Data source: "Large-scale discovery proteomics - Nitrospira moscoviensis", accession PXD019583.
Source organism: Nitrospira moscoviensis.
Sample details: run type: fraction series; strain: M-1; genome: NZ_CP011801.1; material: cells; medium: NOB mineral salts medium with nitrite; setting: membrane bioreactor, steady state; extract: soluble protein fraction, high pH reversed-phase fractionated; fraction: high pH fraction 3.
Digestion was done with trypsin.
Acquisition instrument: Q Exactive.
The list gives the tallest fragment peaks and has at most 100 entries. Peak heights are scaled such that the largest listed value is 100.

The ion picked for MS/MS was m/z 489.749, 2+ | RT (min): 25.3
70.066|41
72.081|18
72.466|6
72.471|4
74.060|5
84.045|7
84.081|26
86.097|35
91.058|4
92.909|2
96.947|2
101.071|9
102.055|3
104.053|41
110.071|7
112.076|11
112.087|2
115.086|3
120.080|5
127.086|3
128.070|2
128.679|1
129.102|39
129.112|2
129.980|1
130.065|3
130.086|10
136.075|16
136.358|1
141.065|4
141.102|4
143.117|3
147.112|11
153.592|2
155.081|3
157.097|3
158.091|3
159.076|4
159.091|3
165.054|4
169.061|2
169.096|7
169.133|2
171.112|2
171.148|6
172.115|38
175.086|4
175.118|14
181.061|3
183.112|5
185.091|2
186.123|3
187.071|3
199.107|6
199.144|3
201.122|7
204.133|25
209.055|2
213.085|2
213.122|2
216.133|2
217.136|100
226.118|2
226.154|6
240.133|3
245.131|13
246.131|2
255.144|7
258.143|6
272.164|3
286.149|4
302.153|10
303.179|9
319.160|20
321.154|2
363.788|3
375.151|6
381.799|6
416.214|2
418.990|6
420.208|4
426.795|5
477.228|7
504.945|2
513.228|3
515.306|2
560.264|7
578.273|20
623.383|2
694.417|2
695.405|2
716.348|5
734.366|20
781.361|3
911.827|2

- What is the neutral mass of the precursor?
  The neutral mass is 977.483 Da, from (m/z − 1.00728) × 2.

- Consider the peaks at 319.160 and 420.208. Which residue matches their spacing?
  That is a gap of 101.048, so it matches threonine (T) (residue mass 101.048).

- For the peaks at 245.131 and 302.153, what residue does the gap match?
  The gap amounts to 57.022; the matching residue is glycine (G) at residue mass 57.021.

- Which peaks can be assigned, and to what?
    72.081 imm V
  74.060 imm T
  84.081 imm K-NH3
  86.097 imm L/I
  104.053 imm M
  129.102 y1-H2O
  130.086 y1-NH3
  141.065 int. TG-H2O
  143.117 int. IG-CO
  147.112 y1
  157.097 int. GV
  159.076 int. TG
  171.112 int. IG
  183.112 int. VT-H2O
  186.123 y2-H2O
  201.122 int. VT
  204.133 y2
  217.136 a2
  240.133 int. GVT-H2O
  245.131 b2
  258.143 int. GVT
  302.153 b3
  319.160 y3
  375.151 int. TGTN(deam)
  420.208 y4
  477.228 y5
  560.264 y6-H2O
  578.273 y6
  734.366 y8

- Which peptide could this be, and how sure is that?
  #1 MIGVTGTN(deam)GK, firm

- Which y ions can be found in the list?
  y1, y2, y3, y4, y5, y6 and y8.

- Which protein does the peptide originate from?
  UDP-N-acetylmuramoyl-L-alanyl-D-glutamate--2,6-diaminopimelate ligase (murE, A0A0K2G7X0), residues 108 to 117.